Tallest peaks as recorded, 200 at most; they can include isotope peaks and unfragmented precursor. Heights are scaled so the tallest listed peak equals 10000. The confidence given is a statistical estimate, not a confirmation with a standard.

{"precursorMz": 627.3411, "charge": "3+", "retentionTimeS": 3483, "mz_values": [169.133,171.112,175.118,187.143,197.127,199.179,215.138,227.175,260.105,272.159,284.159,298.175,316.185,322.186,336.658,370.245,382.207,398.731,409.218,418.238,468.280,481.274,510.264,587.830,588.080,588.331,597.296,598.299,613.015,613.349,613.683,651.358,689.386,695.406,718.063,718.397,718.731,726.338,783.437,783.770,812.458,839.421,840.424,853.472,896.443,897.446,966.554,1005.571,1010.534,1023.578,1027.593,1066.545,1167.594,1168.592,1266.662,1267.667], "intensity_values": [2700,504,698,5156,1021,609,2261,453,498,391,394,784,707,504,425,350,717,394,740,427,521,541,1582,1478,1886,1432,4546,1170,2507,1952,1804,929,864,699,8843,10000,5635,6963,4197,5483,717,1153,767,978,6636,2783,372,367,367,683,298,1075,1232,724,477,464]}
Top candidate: TITLGGAVTGLGIESTSFR
Reliability: 99%
Modified residues: none; Formula: C82H138N22O28; Matched intensity: 45%; Organism: Mycolicibacterium smegmatis; Neutral mass: 1879.001 Da; Residues whose order the peaks leave open: T1-I2, L4-A7, G10-L11
Interpreted peaks:
* 171.112 = int(LG)
* 175.118 = y1
* 187.143 = a2
* 197.127 = b2-H2O
* 215.138 = b2
* 272.159 = int(TLG)
* 298.175 = b3-H2O
* 316.185 = b3
* 322.186 = y2
* 409.218 = y3
* 468.280 = b5-H2O
* 510.264 = y4
* 597.296 = y5
* 598.299 = y5+i
* 695.406 = b8-H2O
* 726.338 = y6
* 839.421 = y7
* 840.424 = y7+i
* 853.472 = b10-H2O
* 896.443 = y8
* 897.446 = y8+i
* 966.554 = b11-H2O
* 1023.578 = b12-H2O
* 1066.545 = y10
* 1167.594 = y11
* 1168.592 = y11+i
* 1266.662 = y12
* 1267.667 = y12+i

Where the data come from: Species sampled: Mycolicibacterium smegmatis. Sample details: material: cells; genotype: ApeB-FLAG; treatment: anhydrotetracycline induction; dose: 10 ng/mL anhydrotetracycline; time: stationary phase (24 h); medium: Middlebrook 7H9 with 0.2% glycerol and 0.05% Tween 80; extract: anti-FLAG immunoprecipitation eluate. The peptides result from digestion with trypsin. Instrument: Orbitrap Fusion Lumos (fragmentation by HCD).